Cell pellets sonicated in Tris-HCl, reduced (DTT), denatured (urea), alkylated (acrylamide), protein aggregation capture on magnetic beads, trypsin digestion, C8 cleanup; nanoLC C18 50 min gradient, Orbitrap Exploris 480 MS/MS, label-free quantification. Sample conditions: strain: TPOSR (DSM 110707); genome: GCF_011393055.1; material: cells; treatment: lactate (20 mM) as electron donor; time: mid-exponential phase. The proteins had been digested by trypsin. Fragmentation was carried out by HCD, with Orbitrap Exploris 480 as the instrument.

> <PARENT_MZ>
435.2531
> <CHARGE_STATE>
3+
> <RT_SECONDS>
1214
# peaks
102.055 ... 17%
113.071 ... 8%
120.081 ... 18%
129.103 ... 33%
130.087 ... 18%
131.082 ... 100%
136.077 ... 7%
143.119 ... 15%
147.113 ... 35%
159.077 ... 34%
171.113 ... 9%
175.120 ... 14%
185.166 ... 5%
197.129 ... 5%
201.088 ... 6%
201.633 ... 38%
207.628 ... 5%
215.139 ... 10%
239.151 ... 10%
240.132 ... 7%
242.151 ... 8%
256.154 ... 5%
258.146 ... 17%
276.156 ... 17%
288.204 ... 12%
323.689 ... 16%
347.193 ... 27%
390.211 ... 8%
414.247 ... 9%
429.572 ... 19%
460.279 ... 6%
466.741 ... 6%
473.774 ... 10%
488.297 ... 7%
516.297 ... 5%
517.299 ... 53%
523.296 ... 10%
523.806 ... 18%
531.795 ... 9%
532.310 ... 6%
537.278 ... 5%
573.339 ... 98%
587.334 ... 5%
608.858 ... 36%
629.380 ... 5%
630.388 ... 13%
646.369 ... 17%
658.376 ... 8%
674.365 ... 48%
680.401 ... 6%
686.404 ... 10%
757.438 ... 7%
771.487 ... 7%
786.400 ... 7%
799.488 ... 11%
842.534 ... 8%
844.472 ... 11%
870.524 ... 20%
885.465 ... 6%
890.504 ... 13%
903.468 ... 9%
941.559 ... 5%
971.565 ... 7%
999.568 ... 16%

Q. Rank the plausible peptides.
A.
1. SAVRPYLGLAEK 99%

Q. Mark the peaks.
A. imm(E) 102.055, y(1)-H2O 129.103, y(1)-NH3 130.087, a(2) 131.082, imm(Y) 136.077, internal-AV-CO 143.119, y(1) 147.113, b(2) 159.077, internal-AV 171.113, internal-AE 201.088, b(4)++ 207.628, b(3)-H2O 240.132, internal-GLA 242.151, b(5)++ 256.154, b(3) 258.146, y(2) 276.156, y(3) 347.193, b(4) 414.247, prec-NH3+++ 429.572, y(4) 460.279, internal-VRPY 516.297, y(5) 517.299, y(9)++ 523.806, y(10)++ 573.339, y(11)++ 608.858, y(6) 630.388, a(6) 646.369, b(6) 674.365, b(8) 844.472, y(8) 890.504

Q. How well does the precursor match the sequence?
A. m/z (calc) = 435.2505; error = +6.0 ppm.

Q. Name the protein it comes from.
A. D-3-phosphoglycerate dehydrogenase (GFC01_12310, A0A6N7ISH2, Desulfofundulus thermobenzoicus), residues 323 to 334; it is shared, with other genes numbering 1.